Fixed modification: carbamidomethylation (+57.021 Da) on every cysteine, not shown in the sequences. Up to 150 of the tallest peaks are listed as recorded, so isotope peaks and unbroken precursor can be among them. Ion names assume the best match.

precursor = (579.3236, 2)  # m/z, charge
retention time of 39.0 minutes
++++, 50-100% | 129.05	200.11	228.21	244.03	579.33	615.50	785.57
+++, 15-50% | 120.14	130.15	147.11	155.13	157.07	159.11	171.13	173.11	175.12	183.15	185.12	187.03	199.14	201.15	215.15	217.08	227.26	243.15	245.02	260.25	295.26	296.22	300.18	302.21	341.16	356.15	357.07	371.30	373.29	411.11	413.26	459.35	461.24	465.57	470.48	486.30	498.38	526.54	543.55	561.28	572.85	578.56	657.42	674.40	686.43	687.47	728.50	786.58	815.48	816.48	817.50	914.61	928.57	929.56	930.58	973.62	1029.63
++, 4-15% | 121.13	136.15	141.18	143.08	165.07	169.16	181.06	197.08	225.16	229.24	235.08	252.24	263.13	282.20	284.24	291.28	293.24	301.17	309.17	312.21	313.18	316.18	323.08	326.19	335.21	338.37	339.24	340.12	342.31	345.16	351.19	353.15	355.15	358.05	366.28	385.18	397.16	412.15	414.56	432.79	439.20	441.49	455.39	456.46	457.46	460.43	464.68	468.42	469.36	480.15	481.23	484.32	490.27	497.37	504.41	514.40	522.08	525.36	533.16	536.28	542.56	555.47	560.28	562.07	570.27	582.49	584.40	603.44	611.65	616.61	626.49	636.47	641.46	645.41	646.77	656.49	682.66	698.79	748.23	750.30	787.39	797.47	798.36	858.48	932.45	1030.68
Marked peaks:
147.11,y1 +K
260.25,y2 +I
486.30,y4 +LL
615.50,y5 +E
728.50,y6 +I
785.57,y7 +G
914.61,y8 +E
1029.63,y9 +D
129.05,b2 +GA
244.03,b3 +D
355.15,b4-H2O
345.16,a4
373.29,y3 or b4
616.61,y5 M+1
786.58,y7 M+1
1030.68,y9 M+1
Proposed peptides:
1. GADEGIELLIK [very strong, 99%]
Elemental formula: C51H88N12O18
Monoisotopic mass: 1156.6340 Da
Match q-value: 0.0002
Order not shown by the fragments: G1-A2

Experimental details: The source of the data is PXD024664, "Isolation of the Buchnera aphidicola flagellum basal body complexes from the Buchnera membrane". Sample origin: Buchnera aphidicola str. APS (Acyrthosiphon pisum). The sample: strain: APS (symbiont of Acyrthosiphon pisum); material: Buchnera cells isolated from pea aphids; host: Acyrthosiphon pisum line LSR1, 4th instar. Protein digestion was performed with trypsin. Acquisition was done on Orbitrap Fusion. Low-resolution MS/MS; allow 0.5 m/z on fragment masses.